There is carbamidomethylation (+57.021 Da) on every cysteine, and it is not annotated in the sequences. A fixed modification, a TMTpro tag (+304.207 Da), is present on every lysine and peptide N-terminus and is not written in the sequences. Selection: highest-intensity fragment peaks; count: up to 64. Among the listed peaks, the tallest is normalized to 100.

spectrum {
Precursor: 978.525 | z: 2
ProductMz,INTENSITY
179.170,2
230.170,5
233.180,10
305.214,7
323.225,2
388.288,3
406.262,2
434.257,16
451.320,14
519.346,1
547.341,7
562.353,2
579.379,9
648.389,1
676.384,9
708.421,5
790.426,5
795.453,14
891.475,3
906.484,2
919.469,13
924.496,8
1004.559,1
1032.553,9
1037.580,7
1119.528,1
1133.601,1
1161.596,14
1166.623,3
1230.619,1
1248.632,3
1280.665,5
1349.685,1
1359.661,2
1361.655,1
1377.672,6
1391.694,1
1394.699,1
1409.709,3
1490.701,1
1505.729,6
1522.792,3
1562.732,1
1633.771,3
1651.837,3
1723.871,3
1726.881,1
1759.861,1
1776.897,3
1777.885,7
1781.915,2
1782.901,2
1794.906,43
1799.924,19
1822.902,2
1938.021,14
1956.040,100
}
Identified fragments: 305.214 (intact tag) | 406.262 (a1) | 434.257 (b1) | 451.320 (y1) | 519.346 (a2) | 547.341 (b2) | 562.353 (y2-NH3) | 579.379 (y2) | 648.389 (a3) | 676.384 (b3) | 708.421 (y3) | 790.426 (b4) | 795.453 (y4) | 891.475 (a5) | 906.484 (y5-H2O) | 919.469 (b5) | 924.496 (y5) | 1004.559 (a6) | 1032.553 (b6) | 1037.580 (y6) | 1133.601 (a7) | 1161.596 (b7) | 1166.623 (y7) | 1230.619 (b8-H2O) | 1248.632 (b8) | 1280.665 (y8) | 1359.661 (b9-H2O) | 1377.672 (b9) | 1391.694 (y9-H2O) | 1409.709 (y9) | 1505.729 (b10) | 1522.792 (y10) | 1956.040 (precursor)
Top candidate: ELENELESEQK [99%]
Modifications: only the fixed ones
Chemical formula: C71[13C]14H140N16[15N]4O31
Matched intensity: 68%
Order not fixed by the main ion series: none

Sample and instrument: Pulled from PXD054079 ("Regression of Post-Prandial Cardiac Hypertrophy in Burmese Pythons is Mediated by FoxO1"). Organism: Python bivittatus. Recorded for this sample: material: heart ventricle tissue; mixed: pooled feeding timepoints (TMT multiplex). Protein cleavage by trypsin. The mass spectrometer used for acquisition was Q Exactive HF-X. The peak lists were processed by MaxQuant, which moves fragments of known charge to their 1+ m/z.